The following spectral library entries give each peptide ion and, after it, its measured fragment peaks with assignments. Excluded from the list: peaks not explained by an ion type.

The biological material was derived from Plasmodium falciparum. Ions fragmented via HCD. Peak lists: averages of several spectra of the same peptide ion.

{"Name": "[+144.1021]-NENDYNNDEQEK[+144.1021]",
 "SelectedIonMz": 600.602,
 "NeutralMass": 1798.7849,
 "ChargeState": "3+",
 "mz": [102.055,136.076,145.109,259.155,291.216,402.250,420.259,502.239,531.294,617.268,659.353,894.379],
 "intensity": [12,75,33,14,100,22,21,12,21,57,12,12],
 "ann": ["imm E","imm Y","cleaved tag","b1","y1","y2-H2O","y2","b3","y3-NH3","b4","y4-H2O","b6"]}
How sure: 99%

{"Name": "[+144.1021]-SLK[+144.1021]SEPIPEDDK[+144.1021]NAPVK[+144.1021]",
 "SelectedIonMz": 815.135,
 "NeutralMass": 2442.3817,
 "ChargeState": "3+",
 "mz": [145.108,232.142,291.216,390.286,417.252,465.780,472.811,487.337,522.321,530.325,558.375,587.840,588.341,617.425,672.419,686.448,700.387,700.886,805.953,806.453,809.133,833.499,913.995,930.551,943.516,944.619,979.037,1015.644,1043.639,1077.094,1384.760,1400.765],
 "intensity": [23,10,67,9,24,53,90,50,24,49,22,12,13,25,15,9,18,100,17,20,36,42,11,13,17,9,24,9,31,9,10,22],
 "ann": ["cleaved tag","b1","y1","y2","b5++","b6++","y6++","y3","b7++","y7++","y4","y8++","y8++ isotope","b3","y5","b4-H2O","y15+++","y10++","y12++","y12++ isotope","prec-H2O+++","b5","y14++","b6","b13++","y6","b14++","a7","b7","b16++","b10","y10"]}
How sure: 99%